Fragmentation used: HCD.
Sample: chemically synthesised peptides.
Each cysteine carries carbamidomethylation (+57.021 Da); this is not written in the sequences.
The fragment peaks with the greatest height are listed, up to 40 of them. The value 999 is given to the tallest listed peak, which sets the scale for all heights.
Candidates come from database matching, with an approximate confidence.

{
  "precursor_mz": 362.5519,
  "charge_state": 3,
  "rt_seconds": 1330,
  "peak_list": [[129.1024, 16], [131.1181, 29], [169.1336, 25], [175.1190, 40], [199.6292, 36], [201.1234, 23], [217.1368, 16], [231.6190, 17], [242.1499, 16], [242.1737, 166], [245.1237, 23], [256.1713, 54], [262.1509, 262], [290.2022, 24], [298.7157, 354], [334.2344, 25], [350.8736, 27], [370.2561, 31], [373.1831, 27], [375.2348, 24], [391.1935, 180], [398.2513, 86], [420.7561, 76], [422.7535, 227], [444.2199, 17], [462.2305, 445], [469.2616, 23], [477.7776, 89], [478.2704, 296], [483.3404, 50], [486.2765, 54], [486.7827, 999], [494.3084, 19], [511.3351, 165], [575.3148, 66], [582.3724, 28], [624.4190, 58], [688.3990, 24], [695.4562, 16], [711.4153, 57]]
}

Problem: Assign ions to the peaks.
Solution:
486.7827  y8^2
462.2305  y4
478.2704  y8-NH3^2
262.1509  y2
422.7535  y7^2
391.1935  y3
511.3351  b4
477.7776  y8-H2O^2
398.2513  b3
575.3148  y5
624.4190  b5
256.1713  b4^2
483.3404  a4
175.1190  y1
199.6292  b3^2
370.2561  a3
373.1831  y3-H2O
688.3990  y6
245.1237  y2-NH3
494.3084  b4-NH3
231.6190  y4^2
444.2199  y4-H2O
242.1499  b2
695.4562  b6

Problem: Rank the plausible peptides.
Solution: {"LQRLLAESR": "99%"}

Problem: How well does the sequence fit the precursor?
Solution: Theoretical m/z 362.5524; mass error -1.3 ppm.

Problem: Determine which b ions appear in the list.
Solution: b2, b3, b4, b5 and b6.

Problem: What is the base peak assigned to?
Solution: Assignment for m/z 486.7827: y8^2, i.e. the last 8 residues (QRLLAESR), charge 2+.